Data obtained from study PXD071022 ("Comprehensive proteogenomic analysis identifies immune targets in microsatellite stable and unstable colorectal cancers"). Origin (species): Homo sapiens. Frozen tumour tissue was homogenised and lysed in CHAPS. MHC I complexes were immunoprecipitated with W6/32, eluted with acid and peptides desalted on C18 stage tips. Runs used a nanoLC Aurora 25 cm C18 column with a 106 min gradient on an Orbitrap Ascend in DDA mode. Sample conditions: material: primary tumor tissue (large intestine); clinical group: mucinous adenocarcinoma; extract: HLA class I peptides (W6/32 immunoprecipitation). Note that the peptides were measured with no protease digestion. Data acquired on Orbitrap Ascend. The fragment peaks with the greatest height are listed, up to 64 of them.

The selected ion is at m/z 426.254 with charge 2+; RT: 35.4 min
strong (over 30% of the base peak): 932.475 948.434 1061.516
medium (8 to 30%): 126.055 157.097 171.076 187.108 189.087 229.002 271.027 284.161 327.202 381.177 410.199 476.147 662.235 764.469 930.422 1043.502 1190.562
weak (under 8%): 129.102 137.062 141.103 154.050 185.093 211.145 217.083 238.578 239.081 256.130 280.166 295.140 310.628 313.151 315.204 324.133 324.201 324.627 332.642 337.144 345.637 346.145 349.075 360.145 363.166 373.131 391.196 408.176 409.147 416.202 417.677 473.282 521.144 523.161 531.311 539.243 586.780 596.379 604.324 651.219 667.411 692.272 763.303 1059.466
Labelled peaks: 187.108 [y2] | 284.161 [y3] | 596.379 [y6] | 667.411 [y7] | 764.469 [y8] | 185.093 [b2] | 256.130 [b3] | 324.201 [b7-H2O^2] | 157.097 [a2]
Interpretation: SPAALKPPA - very likely
Molecular formula: C39H66N10O11
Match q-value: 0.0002
Taxon: Homo sapiens
Precursor neutral mass: 850.493 Da
Stretches of unproven order: A4-K6, P8-A9